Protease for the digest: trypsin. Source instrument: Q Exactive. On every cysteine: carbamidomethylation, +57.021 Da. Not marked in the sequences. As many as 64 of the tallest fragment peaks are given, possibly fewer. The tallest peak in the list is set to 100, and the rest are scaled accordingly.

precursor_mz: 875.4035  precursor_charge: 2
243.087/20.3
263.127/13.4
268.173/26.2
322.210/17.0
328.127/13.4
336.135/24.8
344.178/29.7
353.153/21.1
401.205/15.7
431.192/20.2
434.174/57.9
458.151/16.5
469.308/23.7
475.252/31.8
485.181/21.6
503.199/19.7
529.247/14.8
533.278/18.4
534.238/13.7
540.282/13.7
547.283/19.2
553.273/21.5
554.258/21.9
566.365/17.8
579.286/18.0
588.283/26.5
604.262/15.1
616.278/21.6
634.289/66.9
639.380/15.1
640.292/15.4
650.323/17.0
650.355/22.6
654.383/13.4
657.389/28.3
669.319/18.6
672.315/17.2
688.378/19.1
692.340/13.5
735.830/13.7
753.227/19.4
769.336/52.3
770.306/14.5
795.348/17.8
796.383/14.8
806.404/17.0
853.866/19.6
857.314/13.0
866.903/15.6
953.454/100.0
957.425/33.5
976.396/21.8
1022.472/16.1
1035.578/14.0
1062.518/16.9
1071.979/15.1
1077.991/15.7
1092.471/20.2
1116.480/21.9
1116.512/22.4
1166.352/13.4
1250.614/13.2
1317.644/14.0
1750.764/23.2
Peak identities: y9 at 953.454 | b7 at 634.289 | b5 at 434.174 | y7 at 769.336 | y10 at 1116.512 | b7-H2O at 616.278 | b6-H2O at 503.199 | internal ALES at 401.205 | precursor-NH3++ at 866.903 | y6 at 640.292 | y15++ at 796.383
Match: SAMGSSLYALESGSDFK
How sure: 90%
Other contenders: none close
Modified residues: none; Chemical formula: C75H116N18O28S; Precursor error: -0.2 ppm; Matched intensity: 29%; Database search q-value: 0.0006; Neutral mass: 1748.792 Da; Residues whose order the peaks leave open: S1-A2, M3-S5, S6-L7, A9-L10, S12-K17